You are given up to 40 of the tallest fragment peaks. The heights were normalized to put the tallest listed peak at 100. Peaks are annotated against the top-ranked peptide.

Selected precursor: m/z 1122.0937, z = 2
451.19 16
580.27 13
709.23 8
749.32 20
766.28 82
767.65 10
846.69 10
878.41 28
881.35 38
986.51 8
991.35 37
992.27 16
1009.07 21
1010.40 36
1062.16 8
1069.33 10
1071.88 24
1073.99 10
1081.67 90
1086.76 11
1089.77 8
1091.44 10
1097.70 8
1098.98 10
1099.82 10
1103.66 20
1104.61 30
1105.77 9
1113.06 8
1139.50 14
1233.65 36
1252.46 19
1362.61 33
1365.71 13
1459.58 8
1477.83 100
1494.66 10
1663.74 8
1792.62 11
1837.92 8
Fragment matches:
451.19 y1
580.27 y2
709.23 y3
766.28 y4
881.35 y5
1010.40 y6
1139.50 y7
1252.46 y8
1365.71 y9
1494.66 y10
1837.92 y13
749.32 b4
878.41 b5
991.35 b6
1104.61 b7
1233.65 b8
1362.61 b9
1477.83 b10
1663.74 b12
1792.62 b13
1459.58 b10-H2O
1113.06 prec-H2O²⁺
992.27 b6 13C
1105.77 b7 13C
Call: (tmtpro)-TTLEELLEEDGEEK(tmtpro)
Certainty: 99%
Mods: a TMTpro tag on the N-terminus and a TMTpro tag on K14 | Molecular formula: C84[13C]14H161N17[15N]4O37 | Monoisotopic mass: 2242.1713 Da | Precursor error: +0.7 ppm | Matched intensity: 69% | Backbone bonds with an ion: 11 of 13 | Residues the ladder does not order: T2-E4

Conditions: The sample was sourced from Homo sapiens. The proteins were cleaved with trypsin. These are CID spectra acquired on Orbitrap Fusion Lumos. Fragment m/z values are accurate only to about 0.5.